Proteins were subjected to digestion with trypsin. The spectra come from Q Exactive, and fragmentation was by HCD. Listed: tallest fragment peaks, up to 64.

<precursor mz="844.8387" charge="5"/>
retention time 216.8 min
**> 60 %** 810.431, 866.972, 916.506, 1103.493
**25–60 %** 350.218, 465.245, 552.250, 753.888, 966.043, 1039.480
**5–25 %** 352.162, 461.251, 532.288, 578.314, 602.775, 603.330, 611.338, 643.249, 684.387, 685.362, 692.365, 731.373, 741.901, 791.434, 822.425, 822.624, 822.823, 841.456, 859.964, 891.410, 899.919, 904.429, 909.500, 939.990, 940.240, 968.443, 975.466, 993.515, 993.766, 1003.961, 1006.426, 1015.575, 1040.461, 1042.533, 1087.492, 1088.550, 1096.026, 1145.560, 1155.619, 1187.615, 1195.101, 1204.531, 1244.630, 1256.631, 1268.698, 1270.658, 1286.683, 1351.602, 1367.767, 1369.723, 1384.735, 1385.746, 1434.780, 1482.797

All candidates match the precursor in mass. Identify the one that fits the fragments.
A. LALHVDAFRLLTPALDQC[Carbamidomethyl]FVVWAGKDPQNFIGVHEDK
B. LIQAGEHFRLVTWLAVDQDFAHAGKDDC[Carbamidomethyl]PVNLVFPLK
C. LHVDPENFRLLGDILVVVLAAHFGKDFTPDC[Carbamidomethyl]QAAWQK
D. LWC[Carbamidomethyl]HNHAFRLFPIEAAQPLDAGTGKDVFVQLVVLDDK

Best fit: C

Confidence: 0.99
Fragment annotation:
461.251  y3
532.288  y4
603.330  y5
731.373  y6
891.410  y7
1103.493  y9
552.250  y9^2+
1204.531  y10
602.775  y10^2+
1351.602  y11
899.919  y15^2+
968.443  y16^2+
1003.961  y17^2+
1039.480  y18^2+
1096.026  y19^2+
1145.560  y20^2+
1195.101  y21^2+
1244.630  y22^2+
350.218  b3
465.245  b4
753.888  b13^2+
810.431  b14^2+
866.972  b15^2+
578.314  b15^3+
916.506  b16^2+
611.338  b16^3+
966.043  b17^2+
1015.575  b18^2+
352.162  int(HVD)
643.249  int(PDC[Carbamidomethyl]QAA)